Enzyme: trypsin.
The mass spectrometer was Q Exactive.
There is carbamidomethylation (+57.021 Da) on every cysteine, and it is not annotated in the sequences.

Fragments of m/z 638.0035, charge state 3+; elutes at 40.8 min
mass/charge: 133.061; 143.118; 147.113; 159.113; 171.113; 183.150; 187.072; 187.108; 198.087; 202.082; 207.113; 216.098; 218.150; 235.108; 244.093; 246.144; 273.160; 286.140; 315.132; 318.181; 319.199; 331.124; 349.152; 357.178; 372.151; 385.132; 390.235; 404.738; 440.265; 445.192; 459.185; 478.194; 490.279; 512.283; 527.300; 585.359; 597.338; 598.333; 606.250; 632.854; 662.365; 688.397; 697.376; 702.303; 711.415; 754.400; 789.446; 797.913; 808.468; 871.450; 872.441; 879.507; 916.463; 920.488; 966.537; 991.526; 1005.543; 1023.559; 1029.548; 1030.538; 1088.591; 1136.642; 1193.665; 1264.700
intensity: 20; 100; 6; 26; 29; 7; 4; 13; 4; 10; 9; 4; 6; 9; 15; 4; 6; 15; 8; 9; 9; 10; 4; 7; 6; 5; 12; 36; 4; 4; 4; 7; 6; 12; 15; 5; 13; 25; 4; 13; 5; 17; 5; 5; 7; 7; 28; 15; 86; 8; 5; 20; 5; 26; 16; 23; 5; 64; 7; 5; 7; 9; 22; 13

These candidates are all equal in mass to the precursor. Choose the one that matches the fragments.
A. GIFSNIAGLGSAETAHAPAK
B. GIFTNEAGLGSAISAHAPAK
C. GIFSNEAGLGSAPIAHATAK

Chosen: C (GIFSNEAGLGSAPIAHATAK).

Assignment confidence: 99%
Interpreted peaks: 143.118 = a2 | 147.113 = y1 | 171.113 = b2 | 187.108 = y4-NH3^2+ | 198.087 = int GSA-H2O | 202.082 = int SN | 207.113 = int FS-CO | 216.098 = int GSA | 218.150 = y2 | 235.108 = int FS | 244.093 = int NE | 315.132 = int NEA | 318.181 = b3 | 319.199 = y3 | 331.124 = int SNE | 349.152 = int FSN | 372.151 = int NEAG | 390.235 = y4 | 404.738 = y8^2+ | 478.194 = int FSNE | 490.279 = int PIAHA | 512.283 = y11^2+ | 597.338 = y13^2+ | 598.333 = y6 | 632.854 = y14^2+ | 697.376 = y15^2+ | 702.303 = b7-NH3 | 711.415 = y7 | 754.400 = y16^2+ | 797.913 = y17^2+ | 808.468 = y8 | 871.450 = y18^2+ | 879.507 = y9 | 966.537 = y10 | 1005.543 = y11-H2O | 1023.559 = y11 | 1136.642 = y12 | 1193.665 = y13 | 1264.700 = y14